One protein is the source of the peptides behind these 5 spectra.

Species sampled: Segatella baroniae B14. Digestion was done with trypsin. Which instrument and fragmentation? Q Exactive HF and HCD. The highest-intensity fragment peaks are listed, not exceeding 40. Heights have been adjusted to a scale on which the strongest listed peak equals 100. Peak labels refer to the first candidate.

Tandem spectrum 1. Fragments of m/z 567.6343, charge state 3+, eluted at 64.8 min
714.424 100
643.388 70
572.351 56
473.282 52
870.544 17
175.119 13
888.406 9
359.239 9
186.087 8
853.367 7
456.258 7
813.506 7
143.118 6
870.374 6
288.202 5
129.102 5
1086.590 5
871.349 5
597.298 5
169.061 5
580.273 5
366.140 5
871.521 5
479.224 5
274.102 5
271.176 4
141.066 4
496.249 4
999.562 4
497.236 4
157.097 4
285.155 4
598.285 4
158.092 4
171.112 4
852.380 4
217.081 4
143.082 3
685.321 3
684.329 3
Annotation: 714.42 (y7) | 643.39 (y6) | 572.35 (y5) | 473.28 (y4) | 175.12 (y1) | 888.41 (b10) | 359.24 (y3) | 186.09 (b2) | 456.26 (y4-NH3) | 143.12 (int VA-CO) | 288.20 (y2) | 129.10 (int GV-CO) | 1086.59 (y11) | 597.30 (b7-H2O) | 169.06 (b2-NH3) | 274.10 (int SEG) | 271.18 (y2-NH3) | 496.25 (b6-H2O) | 999.56 (y10) | 497.24 (b6-NH3) | 157.10 (int GV) | 285.16 (int AVN) | 598.29 (b7-NH3) | 158.09 (a2) | 171.11 (int VA) | 217.08 (int SE) | 143.08 (int AA) | 685.32 (b8-NH3) | 684.33 (b8-H2O)
Top candidate: ANGGTLTSEGVAAVNALR [near certain, 99%]

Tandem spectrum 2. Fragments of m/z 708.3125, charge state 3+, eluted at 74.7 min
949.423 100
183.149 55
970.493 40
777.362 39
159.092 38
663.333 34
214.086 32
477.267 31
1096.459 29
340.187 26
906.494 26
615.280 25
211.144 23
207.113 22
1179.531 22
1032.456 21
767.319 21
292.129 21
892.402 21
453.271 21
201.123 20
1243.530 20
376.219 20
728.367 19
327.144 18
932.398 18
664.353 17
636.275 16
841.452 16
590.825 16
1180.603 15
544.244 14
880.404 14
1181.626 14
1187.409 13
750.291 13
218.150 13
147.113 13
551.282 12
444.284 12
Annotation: 949.42 (y10) | 159.09 (imm. W) | 663.33 (y7) | 477.27 (y5) | 1096.46 (y11) | 1179.53 (y12-CH4SO) | 1032.46 (y11-CH4SO) | 767.32 (b6) | 292.13 (int YQ) | 892.40 (y9) | 201.12 (y2-NH3) | 1243.53 (y12) | 376.22 (y4) | 327.14 (b3-H2O) | 932.40 (y10-NH3) | 636.28 (b5) | 880.40 (b7) | 750.29 (b6-NH3) | 218.15 (y2) | 147.11 (y1)
Top candidate: WSAYQMLFM[+15.9949]GDNGETSAAK [near certain, 99%]

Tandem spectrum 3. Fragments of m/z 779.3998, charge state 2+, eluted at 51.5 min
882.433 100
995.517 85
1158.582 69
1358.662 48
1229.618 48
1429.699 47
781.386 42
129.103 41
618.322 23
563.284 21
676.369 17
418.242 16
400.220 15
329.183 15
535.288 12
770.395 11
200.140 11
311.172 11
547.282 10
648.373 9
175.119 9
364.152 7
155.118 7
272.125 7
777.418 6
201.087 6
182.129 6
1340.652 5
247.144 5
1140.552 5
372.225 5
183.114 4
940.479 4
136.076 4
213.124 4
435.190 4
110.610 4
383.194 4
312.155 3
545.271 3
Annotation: 882.43 (y8) | 995.52 (y9) | 1158.58 (y10) | 1358.66 (y12) | 1229.62 (y11) | 1429.70 (y13) | 781.39 (y7) | 618.32 (y6) | 563.28 (b5) | 676.37 (b6) | 418.24 (y4) | 400.22 (b4) | 329.18 (b3) | 535.29 (a5) | 770.40 (parent-H2O^2) | 200.14 (b2) | 311.17 (b3-H2O) | 547.28 (y5) | 648.37 (a6) | 175.12 (y1) | 364.15 (int EAY) | 272.13 (int AEA) | 777.42 (b7) | 201.09 (int AE) | 182.13 (b2-H2O) | 1340.65 (y12-H2O) | 1140.55 (b10) | 372.23 (a4) | 183.11 (b2-NH3) | 940.48 (b8) | 136.08 (imm. Y) | 435.19 (int AEAY) | 383.19 (b4-NH3) | 312.16 (b3-NH3) | 545.27 (b5-H2O)
Top candidate: KAEAYLTYAEATAR [near certain, 99%]

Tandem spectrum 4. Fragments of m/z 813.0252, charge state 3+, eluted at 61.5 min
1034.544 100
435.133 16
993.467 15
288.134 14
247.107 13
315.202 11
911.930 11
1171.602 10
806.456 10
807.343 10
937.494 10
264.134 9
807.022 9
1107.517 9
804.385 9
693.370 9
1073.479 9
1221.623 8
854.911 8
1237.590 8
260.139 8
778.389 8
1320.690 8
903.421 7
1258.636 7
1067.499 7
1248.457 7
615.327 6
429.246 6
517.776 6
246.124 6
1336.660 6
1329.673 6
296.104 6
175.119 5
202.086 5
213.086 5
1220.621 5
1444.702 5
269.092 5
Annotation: 1034.54 (y9) | 435.13 (b3-NH3) | 993.47 (y17^2) | 911.93 (y16^2) | 1171.60 (y10) | 806.46 (y7) | 937.49 (y8) | 264.13 (a2) | 807.02 (parent-H2O^3) | 804.39 (y14^2) | 693.37 (y6) | 1073.48 (y18^2) | 854.91 (y15^2) | 903.42 (y16-NH3^2) | 1258.64 (y11) | 1248.46 (b10-H2O) | 517.78 (y9^2) | 1329.67 (y12) | 175.12 (y1) | 1444.70 (y13)
Top candidate: QYC[+57.0215]YNTYDASHPMLNGLYAR [near certain, 99%]
Another precursor seems to contribute: AAGMGDVGAATDPDVNSQYWNPAK, charge 3, m/z 812.37; its peaks: 315.20 (y3) | 429.25 (y4) | 615.33 (y5) | 778.39 (y6) | 1107.52 (y9)

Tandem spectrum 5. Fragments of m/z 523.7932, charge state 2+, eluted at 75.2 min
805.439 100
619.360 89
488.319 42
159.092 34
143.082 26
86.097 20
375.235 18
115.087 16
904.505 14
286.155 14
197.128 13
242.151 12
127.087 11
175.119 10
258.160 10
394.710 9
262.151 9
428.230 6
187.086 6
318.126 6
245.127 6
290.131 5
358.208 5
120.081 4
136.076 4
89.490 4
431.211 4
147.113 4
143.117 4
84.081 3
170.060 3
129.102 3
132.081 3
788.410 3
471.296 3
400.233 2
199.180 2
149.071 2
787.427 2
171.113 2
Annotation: 805.44 (y6) | 619.36 (y5) | 488.32 (y4) | 159.09 (imm. W) | 143.08 (b2) | 86.10 (imm. L/I) | 375.24 (y3) | 115.09 (a2) | 904.51 (y7) | 286.16 (int VW) | 242.15 (b3) | 175.12 (y1) | 258.16 (int VW-CO) | 394.71 (y6-NH3^2) | 262.15 (y2) | 428.23 (b4) | 318.13 (int WM) | 245.13 (y2-NH3) | 290.13 (int WM-CO) | 358.21 (y3-NH3) | 431.21 (int WML) | 143.12 (int AV-CO) | 788.41 (y6-NH3) | 471.30 (y4-NH3) | 400.23 (a4) | 787.43 (y6-H2O) | 171.11 (int AV)
Top candidate: AAVWMLLSR [near certain, 99%]

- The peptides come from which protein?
  Outer membrane protein (PBR_0331, D8DXY2).

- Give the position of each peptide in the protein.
  QYCYNTYDASHPMLNGLYAR (103-122), AAVWMLLSR (217-225), WSAYQMLFMGDNGETSAAK (264-282), KAEAYLTYAEATAR (422-435), ANGGTLTSEGVAAVNALR (436-453).

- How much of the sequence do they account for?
  Coverage = 80/537 residues = 15%.